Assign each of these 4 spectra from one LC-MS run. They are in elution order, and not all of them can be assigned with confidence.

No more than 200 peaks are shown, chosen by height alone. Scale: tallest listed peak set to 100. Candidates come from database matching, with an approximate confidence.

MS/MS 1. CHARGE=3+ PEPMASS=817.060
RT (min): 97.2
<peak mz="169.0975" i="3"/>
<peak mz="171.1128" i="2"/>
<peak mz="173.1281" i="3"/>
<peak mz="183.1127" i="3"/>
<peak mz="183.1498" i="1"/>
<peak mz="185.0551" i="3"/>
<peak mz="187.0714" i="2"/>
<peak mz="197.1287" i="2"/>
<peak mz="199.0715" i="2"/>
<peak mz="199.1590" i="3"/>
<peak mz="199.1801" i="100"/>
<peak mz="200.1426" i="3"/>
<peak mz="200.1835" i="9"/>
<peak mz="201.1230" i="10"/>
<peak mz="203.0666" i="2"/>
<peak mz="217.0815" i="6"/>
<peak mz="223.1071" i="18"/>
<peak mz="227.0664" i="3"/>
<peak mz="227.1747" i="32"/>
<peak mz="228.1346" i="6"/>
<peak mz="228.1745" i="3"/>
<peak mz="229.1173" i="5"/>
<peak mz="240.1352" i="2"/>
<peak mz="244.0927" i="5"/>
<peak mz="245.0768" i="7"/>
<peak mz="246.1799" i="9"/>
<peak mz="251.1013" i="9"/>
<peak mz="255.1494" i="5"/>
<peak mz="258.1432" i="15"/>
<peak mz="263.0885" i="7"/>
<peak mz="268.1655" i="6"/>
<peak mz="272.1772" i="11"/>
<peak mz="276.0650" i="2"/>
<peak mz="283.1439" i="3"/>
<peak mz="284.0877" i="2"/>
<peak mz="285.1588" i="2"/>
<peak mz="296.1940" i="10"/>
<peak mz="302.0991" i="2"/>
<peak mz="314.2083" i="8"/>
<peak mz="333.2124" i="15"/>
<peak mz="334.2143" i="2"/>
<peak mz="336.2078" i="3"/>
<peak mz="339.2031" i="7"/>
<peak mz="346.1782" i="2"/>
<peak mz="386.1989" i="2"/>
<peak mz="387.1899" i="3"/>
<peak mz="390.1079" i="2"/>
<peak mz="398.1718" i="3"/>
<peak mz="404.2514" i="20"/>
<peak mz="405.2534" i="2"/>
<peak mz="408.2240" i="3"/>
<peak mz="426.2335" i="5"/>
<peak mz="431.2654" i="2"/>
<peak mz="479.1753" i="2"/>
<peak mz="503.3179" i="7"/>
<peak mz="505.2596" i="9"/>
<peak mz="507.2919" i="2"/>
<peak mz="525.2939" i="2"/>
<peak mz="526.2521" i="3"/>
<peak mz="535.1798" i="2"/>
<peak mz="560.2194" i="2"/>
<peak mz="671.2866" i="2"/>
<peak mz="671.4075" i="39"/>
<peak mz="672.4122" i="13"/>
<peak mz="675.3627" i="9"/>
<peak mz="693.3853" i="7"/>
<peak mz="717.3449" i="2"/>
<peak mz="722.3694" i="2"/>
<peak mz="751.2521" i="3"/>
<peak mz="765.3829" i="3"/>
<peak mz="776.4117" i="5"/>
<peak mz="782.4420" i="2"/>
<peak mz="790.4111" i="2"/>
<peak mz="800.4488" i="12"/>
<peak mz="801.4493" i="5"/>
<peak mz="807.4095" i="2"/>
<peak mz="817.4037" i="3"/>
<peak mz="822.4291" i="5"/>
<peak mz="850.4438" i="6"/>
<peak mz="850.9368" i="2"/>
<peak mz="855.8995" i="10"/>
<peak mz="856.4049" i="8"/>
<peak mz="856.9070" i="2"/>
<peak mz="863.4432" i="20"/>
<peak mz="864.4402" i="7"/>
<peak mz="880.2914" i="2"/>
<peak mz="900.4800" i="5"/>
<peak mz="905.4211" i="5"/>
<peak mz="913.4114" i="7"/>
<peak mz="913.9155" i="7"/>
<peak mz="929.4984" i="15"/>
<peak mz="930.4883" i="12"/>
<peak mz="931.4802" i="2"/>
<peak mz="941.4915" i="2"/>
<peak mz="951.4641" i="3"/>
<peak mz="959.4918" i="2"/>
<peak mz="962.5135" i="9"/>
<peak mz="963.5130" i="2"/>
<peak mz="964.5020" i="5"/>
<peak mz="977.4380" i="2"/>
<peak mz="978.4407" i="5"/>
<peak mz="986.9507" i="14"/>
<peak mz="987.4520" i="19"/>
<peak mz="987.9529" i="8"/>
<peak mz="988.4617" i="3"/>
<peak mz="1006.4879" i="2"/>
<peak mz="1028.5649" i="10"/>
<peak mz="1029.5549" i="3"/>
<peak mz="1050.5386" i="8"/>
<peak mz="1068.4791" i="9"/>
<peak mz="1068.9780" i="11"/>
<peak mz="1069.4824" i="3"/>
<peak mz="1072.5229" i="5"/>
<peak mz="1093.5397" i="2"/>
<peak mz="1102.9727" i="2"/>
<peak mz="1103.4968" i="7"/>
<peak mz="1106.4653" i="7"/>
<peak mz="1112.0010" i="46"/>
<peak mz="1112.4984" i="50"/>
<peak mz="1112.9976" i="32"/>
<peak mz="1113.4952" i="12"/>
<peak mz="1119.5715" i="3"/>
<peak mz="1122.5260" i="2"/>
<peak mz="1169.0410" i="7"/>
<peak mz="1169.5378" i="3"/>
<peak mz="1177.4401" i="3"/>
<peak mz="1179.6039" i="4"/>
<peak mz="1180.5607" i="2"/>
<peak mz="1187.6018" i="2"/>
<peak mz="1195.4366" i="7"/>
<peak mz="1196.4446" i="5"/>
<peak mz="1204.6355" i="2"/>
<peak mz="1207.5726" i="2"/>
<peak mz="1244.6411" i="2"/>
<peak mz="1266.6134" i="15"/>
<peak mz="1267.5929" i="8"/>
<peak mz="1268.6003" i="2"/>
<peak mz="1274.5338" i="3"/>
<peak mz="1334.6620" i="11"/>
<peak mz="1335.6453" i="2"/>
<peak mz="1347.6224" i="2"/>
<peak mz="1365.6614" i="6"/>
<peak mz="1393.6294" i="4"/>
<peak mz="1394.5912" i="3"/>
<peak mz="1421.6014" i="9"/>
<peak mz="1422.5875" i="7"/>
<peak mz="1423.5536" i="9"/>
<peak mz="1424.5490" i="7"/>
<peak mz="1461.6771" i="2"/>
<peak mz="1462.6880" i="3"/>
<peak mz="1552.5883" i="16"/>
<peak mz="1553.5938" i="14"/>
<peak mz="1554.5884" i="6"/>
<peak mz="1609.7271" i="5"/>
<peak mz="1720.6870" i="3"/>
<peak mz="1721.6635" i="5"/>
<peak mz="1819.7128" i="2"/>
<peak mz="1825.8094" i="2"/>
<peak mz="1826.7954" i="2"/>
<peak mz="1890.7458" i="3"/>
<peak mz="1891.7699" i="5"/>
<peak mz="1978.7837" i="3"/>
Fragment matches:
- y2 +VK, 246.1799
- y3 +S, 333.2124
- y4 +A, 404.2514
- y5 +V, 503.3179
- y7 +PA, 671.4075
- y7(2+), 336.2078
- y8 +E, 800.4488
- y9 +E, 929.4984
- y10 +V, 1028.5649
- y12 +SE[Cation:Na], 1266.6134
- y13 +V, 1365.6614
- y15 +DE, 1609.7271
- y16(2+) +T, 855.8995
- y17 +D, 1825.8094
- y17(2+), 913.4114
- y18(2+) +F, 986.9507
- y19(2+) +Y, 1068.4791
- y20(2+) +S, 1112.0010
- b2 +II, 227.1747
- b3 +S, 314.2083
- b12, 1421.6014
- y8-H2O, 782.4420
- y18-NH3(2+), 978.4407
- y20-NH3(2+), 1103.4968
- b3-H2O, 296.1940
- a2, 199.1801
- internal PA, 169.0975
- internal AV, 171.1128
- internal IS-CO, 173.1281
- internal IS-H2O, 183.1127
- internal DT-H2O, 199.0715
- internal IS, 201.1230
- internal DT, 217.0815
- internal SY-CO, 223.1071
- internal DE-H2O, 227.0664
- internal EV, 229.1173
- internal VAS-H2O, 240.1352
- internal DE, 245.0768
- internal SY, 251.1013
- internal VAS, 258.1432
- internal PAV, 268.1655
- internal PAVA, 339.2031
- internal SYF, 398.1718
- internal PAVAS, 426.2335
- internal FDTD, 479.1753
- a2+i, 200.1835
- y3+i, 334.2143
- y4+i, 405.2534
- y7+i, 672.4122
- y8+i, 801.4493
- y16(2+)+i, 856.4049
- y16(2+)+2i, 856.9070
- y17(2+)+i, 913.9155
- y18(2+)+i, 987.4520
- y18(2+)+2i, 987.9529
- y18(2+)+3i, 988.4617
- y19(2+)+i, 1068.9780
- y19(2+)+2i, 1069.4824
- y20(2+)+i, 1112.4984
- y20(2+)+2i, 1112.9976
- y20(2+)+3i, 1113.4952
Suggested sequence: IISYFDTDEVSEVEEPAVASVK + a sodium ion in place of a proton (+21.982 Da) (site open) [90%]
Protein match: Cell division protein SepF (sepF, Q8DVD7)

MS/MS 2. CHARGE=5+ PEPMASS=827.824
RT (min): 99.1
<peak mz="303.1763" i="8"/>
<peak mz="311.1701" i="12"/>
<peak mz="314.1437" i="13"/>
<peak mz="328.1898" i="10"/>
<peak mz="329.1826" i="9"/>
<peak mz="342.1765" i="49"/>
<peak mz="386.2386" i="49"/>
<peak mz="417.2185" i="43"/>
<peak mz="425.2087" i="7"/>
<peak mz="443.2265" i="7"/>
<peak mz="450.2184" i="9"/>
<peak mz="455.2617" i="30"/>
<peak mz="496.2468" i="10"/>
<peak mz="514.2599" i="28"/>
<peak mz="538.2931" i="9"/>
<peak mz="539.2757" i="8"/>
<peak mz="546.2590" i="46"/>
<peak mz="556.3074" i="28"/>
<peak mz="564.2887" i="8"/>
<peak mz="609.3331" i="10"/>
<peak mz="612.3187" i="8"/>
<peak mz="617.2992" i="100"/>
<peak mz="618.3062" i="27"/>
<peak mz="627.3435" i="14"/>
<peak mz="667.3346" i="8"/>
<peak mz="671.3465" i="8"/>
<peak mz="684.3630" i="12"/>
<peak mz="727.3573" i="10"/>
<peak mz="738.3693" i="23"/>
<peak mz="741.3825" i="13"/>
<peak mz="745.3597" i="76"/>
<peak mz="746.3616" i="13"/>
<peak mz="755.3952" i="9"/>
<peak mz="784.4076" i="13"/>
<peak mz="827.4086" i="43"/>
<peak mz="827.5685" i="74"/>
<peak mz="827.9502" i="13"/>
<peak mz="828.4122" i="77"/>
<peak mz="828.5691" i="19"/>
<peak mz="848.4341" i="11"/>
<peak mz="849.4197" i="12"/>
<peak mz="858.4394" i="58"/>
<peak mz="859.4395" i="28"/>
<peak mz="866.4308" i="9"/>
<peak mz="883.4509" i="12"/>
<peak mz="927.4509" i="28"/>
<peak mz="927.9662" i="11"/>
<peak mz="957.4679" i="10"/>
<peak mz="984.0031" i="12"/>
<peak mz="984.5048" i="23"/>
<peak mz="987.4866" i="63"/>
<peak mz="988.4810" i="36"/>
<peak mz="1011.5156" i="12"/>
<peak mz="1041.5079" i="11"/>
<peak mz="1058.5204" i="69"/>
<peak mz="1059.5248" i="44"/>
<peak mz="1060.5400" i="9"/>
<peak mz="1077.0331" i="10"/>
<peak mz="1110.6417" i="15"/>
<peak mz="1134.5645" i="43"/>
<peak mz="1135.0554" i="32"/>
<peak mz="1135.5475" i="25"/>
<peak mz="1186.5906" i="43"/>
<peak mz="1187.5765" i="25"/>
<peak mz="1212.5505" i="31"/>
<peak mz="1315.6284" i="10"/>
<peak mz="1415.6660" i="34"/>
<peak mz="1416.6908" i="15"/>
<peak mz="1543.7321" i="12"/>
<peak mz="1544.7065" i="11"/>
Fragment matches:
- y2 +QR, 303.1763
- y3 +N, 417.2185
- y4 +E, 546.2590
- y5 +A, 617.2992
- y6 +Q, 745.3597
- y7 +L, 858.4394
- y8 +E, 987.4866
- y9 +A, 1058.5204
- y10 +Q, 1186.5906
- y12 +TQ, 1415.6660
- y13 +Q, 1543.7321
- y17(2+), 957.4679
- b3 +INN, 342.1765
- b4 +L, 455.2617
- b5 +T, 556.3074
- b6 +A, 627.3435
- b7 +Q, 755.3952
- b8 +Q, 883.4509
- b9 +Q, 1011.5156
- y6-H2O, 727.3573
- y9-NH3, 1041.5079
- b5-H2O, 538.2931
- b5-NH3, 539.2757
- b6-H2O, 609.3331
- b7-NH3, 738.3693
- b8-NH3, 866.4308
- internal NLT-H2O, 311.1701
- internal QGQ, 314.1437
- internal NLT, 329.1826
- internal NNLT, 443.2265
- y5+i, 618.3062
- y6+i, 746.3616
- y7+i, 859.4395
- y9+i, 1059.5248
Suggested sequence: INNLTAQQQAAQAQVNTIQGQVSALQTQQAELQAENQR with an M+1 precursor [65%]; or INNLTAQQQAAQAQVN[Deamidated]TIQGQVSALQTQQAELQAENQR [10%]
Either deamidation, or the instrument picked a heavier isotope.

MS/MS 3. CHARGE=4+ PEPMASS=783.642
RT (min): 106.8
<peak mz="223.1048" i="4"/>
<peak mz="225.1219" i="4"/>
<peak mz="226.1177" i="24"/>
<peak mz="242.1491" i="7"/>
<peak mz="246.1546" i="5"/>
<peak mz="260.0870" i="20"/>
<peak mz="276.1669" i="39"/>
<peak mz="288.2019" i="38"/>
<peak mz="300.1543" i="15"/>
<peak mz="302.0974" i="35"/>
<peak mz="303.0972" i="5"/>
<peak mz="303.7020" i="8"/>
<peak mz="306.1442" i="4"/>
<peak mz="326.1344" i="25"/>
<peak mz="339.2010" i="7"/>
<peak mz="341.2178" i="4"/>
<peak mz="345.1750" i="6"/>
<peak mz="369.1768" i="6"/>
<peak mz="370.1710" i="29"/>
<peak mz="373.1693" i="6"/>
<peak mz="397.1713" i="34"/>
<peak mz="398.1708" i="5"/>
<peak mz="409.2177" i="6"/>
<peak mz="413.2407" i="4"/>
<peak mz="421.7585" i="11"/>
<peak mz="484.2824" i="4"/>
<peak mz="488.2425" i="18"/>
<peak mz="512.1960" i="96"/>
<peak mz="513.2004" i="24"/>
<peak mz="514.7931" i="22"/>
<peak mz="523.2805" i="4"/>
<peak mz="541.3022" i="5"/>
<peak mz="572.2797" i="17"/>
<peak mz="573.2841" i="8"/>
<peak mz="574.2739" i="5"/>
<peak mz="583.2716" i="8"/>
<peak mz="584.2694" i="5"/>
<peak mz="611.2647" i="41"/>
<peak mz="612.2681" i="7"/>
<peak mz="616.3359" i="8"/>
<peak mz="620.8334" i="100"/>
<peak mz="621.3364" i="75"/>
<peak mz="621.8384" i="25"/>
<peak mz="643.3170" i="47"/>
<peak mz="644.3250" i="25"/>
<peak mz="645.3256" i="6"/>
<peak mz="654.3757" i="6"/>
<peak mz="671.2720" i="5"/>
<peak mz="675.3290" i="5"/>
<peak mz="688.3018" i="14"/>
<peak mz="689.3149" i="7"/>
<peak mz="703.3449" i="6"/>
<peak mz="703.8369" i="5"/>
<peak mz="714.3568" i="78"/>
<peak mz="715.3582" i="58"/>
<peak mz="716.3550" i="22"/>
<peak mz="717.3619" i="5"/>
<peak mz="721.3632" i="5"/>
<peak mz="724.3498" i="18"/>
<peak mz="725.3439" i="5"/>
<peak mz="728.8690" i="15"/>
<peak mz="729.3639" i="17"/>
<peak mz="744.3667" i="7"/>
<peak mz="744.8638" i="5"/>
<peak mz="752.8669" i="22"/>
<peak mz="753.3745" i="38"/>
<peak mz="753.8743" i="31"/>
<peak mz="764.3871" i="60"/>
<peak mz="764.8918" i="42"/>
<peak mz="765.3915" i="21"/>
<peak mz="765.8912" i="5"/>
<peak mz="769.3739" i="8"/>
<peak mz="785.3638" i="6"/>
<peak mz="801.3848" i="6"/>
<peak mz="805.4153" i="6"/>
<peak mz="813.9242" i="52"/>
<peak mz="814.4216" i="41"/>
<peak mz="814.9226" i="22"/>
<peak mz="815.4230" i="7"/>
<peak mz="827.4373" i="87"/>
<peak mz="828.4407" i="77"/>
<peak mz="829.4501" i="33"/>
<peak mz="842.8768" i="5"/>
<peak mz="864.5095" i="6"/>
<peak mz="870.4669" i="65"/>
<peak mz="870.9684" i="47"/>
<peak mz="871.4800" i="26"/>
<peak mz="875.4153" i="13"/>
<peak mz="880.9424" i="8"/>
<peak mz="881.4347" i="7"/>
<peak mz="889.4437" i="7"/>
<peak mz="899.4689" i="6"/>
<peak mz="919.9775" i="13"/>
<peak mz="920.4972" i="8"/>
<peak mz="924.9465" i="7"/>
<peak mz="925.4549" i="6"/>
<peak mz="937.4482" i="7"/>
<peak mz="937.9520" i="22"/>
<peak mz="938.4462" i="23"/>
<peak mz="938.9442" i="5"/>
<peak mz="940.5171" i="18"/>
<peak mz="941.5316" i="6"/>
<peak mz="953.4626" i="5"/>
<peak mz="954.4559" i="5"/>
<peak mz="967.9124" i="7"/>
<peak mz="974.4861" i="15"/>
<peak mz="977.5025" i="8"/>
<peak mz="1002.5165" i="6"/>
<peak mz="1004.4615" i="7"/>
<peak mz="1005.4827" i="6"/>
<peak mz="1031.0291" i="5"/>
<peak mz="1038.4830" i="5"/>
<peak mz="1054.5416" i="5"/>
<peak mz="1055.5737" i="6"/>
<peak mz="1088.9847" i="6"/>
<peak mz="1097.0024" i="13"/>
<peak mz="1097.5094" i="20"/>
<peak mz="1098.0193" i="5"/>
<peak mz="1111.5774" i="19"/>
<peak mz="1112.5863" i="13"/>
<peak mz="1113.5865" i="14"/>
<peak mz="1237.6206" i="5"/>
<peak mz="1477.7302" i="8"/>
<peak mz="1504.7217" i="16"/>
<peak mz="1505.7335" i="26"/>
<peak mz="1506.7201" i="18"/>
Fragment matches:
- y2 +AR, 246.1546
- y3 +Y, 409.2177
- y4 +Y, 572.2797
- y5 +A, 643.3170
- y6 +A, 714.3568
- y7 +L, 827.4373
- y8 +I, 940.5171
- y10 +GN, 1111.5774
- b3 +SGD, 260.0870
- b4 +I, 373.1693
- b13(2+), 703.3449
- b14 +V, 1504.7217
- b14(2+), 752.8669
- b15(2+) +P, 801.3848
- b18(2+) +TGN, 937.4482
- y15-H2O(2+), 805.4153
- b14-NH3(2+), 744.3667
- a4, 345.1750
- internal AAY, 306.1442
- internal NIL, 341.2178
- internal PTGN, 370.1710
- internal AYY, 398.1708
- y4+i, 573.2841
- y5+i, 644.3250
- y5+2i, 645.3256
- y6+i, 715.3582
- y6+2i, 716.3550
- y6+3i, 717.3619
- b14-NH3(2+)+i, 744.8638
- b14(2+)+i, 753.3745
- b14(2+)+2i, 753.8743
- y7+i, 828.4407
- y7+2i, 829.4501
- y10+i, 1112.5863
- y10+2i, 1113.5865
- b14+i, 1505.7335
Suggested sequence: SGDIKN[Deamidated]GDRVNFTVPTGNFGNILAAYYAR [70%]; or SGDIKNGDRVN[Deamidated]FTVPTGNFGNILAAYYAR [15%]
Same sequence; the site is what is uncertain.
Protein match: Threonine synthase (thrC, Q8DWH9)

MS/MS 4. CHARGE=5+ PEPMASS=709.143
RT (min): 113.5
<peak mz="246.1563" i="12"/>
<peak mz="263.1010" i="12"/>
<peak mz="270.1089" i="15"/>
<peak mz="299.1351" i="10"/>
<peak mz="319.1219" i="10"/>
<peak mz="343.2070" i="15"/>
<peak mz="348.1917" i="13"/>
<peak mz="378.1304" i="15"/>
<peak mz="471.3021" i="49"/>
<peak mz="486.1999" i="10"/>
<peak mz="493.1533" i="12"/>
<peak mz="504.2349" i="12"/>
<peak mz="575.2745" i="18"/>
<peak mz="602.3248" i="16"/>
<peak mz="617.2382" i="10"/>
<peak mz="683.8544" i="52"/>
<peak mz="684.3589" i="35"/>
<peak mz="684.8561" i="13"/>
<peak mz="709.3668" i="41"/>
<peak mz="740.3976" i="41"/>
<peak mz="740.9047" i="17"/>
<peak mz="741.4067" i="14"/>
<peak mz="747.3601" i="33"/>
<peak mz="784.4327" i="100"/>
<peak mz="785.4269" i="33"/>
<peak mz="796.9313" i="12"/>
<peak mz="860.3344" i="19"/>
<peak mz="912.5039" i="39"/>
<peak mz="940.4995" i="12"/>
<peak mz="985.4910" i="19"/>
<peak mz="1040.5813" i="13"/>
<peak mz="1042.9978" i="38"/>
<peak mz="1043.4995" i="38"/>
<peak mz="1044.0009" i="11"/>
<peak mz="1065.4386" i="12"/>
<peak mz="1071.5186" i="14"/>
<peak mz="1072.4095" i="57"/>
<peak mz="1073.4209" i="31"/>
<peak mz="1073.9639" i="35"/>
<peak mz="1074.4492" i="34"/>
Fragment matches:
- y2 +AR, 246.1563
- y3 +P, 343.2070
- y4 +K, 471.3021
- y7 +PTD, 784.4327
- y8 +K, 912.5039
- y9 +Q, 1040.5813
- y10(2+) +Y, 602.3248
- y11(2+) +Y, 683.8544
- y12(2+) +I, 740.3976
- y13(2+) +I, 796.9313
- y16(2+) +FDD, 985.4910
- y17(2+) +D, 1042.9978
- b5, 617.2382
- b7 +WG, 860.3344
- b9 +PD, 1072.4095
- internal DF, 263.1010
- internal GPD, 270.1089
- internal DFD, 378.1304
- internal PMQE, 486.1999
- internal DFDD, 493.1533
- y11(2+)+i, 684.3589
- y11(2+)+2i, 684.8561
- y12(2+)+i, 740.9047
- y12(2+)+2i, 741.4067
- y17(2+)+i, 1043.4995
- y17(2+)+2i, 1044.0009
- b9+i, 1073.4209
Suggested sequence: MPMQEWGPDLTGIDFDDIIYYQKPTDKPAR with an M+1 precursor [90%]
Molecular formula: C160H238N38O49S2
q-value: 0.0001
Protein match: Fe-S cluster assembly protein SufB (sufB, A0AAX1K1K6)
Order taken from the database: M1-E5, W6-G7, P8-D9, L10-I13, F15-D17, P24-D26, A29-R30

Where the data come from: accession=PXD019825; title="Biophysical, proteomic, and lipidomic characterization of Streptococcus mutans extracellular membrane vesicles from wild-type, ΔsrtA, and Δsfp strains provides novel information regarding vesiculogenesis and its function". The specimen is from Streptococcus mutans serotype C. Recorded for this sample: material: cytoplasmic membrane; medium: Terleckyj defined medium; genotype: srtA deletion. Proteins were digested with trypsin. Acquisition was done on Q Exactive HF.